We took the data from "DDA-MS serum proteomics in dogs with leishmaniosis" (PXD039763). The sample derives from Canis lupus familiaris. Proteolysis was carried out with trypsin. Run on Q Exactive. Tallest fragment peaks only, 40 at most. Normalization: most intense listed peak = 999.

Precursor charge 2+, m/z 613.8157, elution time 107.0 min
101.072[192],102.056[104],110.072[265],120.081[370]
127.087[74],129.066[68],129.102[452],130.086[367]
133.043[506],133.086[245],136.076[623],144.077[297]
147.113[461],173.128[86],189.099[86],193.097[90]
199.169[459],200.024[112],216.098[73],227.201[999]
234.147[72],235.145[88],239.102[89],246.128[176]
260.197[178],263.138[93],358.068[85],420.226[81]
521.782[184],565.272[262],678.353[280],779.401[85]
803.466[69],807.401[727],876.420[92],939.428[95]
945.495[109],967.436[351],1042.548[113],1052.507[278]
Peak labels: 807.401 is b6, 136.076 is Y immonium, 133.043 is C(cam) immonium, 147.113 is y1, 129.102 is y1-H2O, 130.086 is y1-NH3, 967.436 is b7, 678.353 is b5, 565.272 is b4, 260.197 is y2, 102.056 is E immonium, 779.401 is a6, 420.226 is y3
Potential peptides:
  (cam)-RTSYLEC(cam)IK (40%)
Observed mass: 1225.617 Da